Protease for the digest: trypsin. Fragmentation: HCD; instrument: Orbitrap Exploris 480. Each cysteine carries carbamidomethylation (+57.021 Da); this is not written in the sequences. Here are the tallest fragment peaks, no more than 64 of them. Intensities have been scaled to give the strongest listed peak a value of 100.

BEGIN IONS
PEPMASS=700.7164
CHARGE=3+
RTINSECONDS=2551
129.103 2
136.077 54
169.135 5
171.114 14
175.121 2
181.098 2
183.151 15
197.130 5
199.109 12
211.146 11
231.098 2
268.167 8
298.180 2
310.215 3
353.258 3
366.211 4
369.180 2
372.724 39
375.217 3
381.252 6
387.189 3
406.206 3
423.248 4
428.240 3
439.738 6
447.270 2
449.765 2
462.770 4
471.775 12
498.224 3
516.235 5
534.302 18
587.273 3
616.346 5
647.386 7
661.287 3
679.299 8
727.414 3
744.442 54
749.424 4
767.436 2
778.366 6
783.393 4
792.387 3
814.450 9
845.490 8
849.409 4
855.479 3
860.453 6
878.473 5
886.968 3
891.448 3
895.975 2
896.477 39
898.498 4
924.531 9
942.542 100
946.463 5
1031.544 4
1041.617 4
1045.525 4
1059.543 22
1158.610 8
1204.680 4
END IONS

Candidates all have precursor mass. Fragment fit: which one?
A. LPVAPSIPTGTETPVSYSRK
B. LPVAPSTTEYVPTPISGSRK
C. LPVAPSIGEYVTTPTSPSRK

Best fit: B

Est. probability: 99%
Fragment assignments:
m/z 447.270: y4
m/z 534.302: y5
m/z 647.386: y6
m/z 744.442: y7
m/z 372.724: y7++
m/z 845.490: y8
m/z 423.248: y8++
m/z 942.542: y9
m/z 471.775: y9++
m/z 1041.617: y10
m/z 1204.680: y11
m/z 860.453: y16++
m/z 895.975: y17++
m/z 211.146: b2
m/z 310.215: b3
m/z 381.252: b4
m/z 767.436: b8
m/z 896.477: b9
m/z 1059.543: b10
m/z 1158.610: b11
m/z 129.103: y1-H2O
m/z 727.414: y7-NH3
m/z 924.531: y9-H2O
m/z 462.770: y9-H2O++
m/z 886.968: y17-H2O++
m/z 749.424: b8-H2O
m/z 878.473: b9-H2O
m/z 183.151: a2
m/z 353.258: a4
m/z 1031.544: a10
m/z 169.135: internal PV-CO
m/z 171.114: internal VA
m/z 181.098: internal PT-H2O
m/z 197.130: internal PV
m/z 199.109: internal PT
m/z 231.098: internal TE
m/z 268.167: internal PVA
m/z 298.180: internal VPT
m/z 387.189: internal PSTT
m/z 516.235: internal PSTTE
m/z 679.299: internal PSTTEY
m/z 136.077: imm(Y)